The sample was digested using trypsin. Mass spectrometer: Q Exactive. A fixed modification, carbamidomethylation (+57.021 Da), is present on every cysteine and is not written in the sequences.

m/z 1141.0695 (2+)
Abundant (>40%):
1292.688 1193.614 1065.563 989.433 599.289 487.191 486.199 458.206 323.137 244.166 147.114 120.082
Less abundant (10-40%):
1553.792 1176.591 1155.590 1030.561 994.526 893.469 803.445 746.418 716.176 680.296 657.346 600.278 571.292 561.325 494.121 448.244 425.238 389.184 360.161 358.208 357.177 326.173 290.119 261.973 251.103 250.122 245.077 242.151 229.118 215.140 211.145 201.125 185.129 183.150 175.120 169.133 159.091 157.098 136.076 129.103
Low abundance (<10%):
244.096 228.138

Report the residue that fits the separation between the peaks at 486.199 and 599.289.
Gap of 113.090 observed, consistent with residue mass 113.084 for leucine or isoleucine (L/I).

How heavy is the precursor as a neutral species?
Taking the proton mass 1.00728 off the m/z and then multiplying by 2 gives 2280.124 Da.

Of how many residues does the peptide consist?
It contains 20 residues.

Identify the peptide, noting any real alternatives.
[Gln->pyro-Glu]-QPNYLENFVQATFNALTAEK
Reliability: 99%

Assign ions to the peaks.
- y1, 147.114
- y4, 448.244
- y5, 561.325
- y7, 746.418
- y8, 893.469
- y9, 994.526
- y10, 1065.563
- y11, 1193.614
- y12, 1292.688
- y14, 1553.792
- b3, 323.137
- b4, 486.199
- b5, 599.289
- b8, 989.433
- y1-H2O, 129.103
- y11-NH3, 1176.591
- a4, 458.206
- a5, 571.292
- internal AL, 185.129
- internal LT, 215.140
- internal EN, 244.096
- internal LEN, 357.177
- immonium F, 120.082
- immonium Y, 136.076

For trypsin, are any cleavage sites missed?
None.